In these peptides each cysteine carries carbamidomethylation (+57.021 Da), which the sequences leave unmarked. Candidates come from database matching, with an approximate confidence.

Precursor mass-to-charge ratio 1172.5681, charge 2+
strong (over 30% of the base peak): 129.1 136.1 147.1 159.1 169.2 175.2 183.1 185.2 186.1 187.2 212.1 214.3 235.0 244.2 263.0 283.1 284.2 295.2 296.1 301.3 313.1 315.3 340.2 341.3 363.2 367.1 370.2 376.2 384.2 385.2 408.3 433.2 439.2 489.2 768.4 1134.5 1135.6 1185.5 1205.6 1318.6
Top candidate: MMILYCTLLASAQSEAEKER
ID confidence: 0.90
Lower-ranked matches: nothing close
Modifications: only the fixed ones; Calculated mass: 2343.1273 Da; Explained intensity: 29%; Source protein: U5 small nuclear ribonucleoprotein 200 kDa helicase (SNRNP200, O75643); Organism: Homo sapiens
Fragment annotation: 136.1 [imm Y]; 175.2 [y1]; 235.0 [a2]; 263.0 [b2]; 376.2 [b3]; 489.2 [b4]; 1134.5 [y10]; 1135.6 [y10 M+1]; 1205.6 [y11]; 1318.6 [y12]

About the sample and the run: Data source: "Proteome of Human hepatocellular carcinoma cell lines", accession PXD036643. organism=Homo sapiens. Sample conditions: run type: fraction series; strain: HCCLM3; material: cultured cells; health: hepatocellular carcinoma; medium: DMEM with 10% fetal bovine serum; extract: whole-cell lysate tryptic peptides, high-pH reversed-phase fractionated; fraction: 1. Protein cleavage by trypsin. The measurements used Q Exactive HF as the mass spectrometer and HCD for fragmentation. Fragment tolerance: 0.5 m/z.